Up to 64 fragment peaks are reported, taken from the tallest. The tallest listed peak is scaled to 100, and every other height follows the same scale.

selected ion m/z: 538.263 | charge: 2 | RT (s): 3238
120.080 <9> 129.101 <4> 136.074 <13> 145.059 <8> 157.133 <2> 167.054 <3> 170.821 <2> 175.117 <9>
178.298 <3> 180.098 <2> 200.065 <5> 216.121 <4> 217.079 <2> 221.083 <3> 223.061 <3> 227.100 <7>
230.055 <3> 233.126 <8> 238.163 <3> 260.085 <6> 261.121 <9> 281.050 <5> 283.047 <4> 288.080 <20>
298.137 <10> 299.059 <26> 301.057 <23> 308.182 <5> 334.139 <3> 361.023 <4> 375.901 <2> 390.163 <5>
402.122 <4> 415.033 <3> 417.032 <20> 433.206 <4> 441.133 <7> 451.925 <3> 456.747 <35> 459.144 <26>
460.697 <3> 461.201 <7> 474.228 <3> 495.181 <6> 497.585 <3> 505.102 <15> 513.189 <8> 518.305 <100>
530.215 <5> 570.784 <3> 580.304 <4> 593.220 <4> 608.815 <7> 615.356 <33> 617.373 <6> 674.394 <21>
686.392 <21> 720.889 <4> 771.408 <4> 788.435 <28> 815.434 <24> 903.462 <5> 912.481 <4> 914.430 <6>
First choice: [Carbamidomethyl]-DDNGVPFVR
ID confidence: 80%
Could also be: D[Carbamidomethyl]DNGVPFVR [10%]
Positional isomers that this scan does not fully resolve.
Source protein: Fructose-bisphosphate aldolase C (ALDOC, P09972); Taxon: Homo sapiens
Ion assignments (best match): 120.080 imm(F), 145.059 a(1), 175.117 y(1), 260.085 a(2), 288.080 b(2), 402.122 b(3), 441.133 b(4)-H2O, 459.144 b(4), 518.305 y(4), 617.373 y(5), 674.394 y(6), 771.408 y(7)-NH3, 788.435 y(7), 903.462 y(8)

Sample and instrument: The material is from Homo sapiens. Proteins were digested with trypsin. Note that the data were acquired on Orbitrap Fusion Lumos with HCD fragmentation.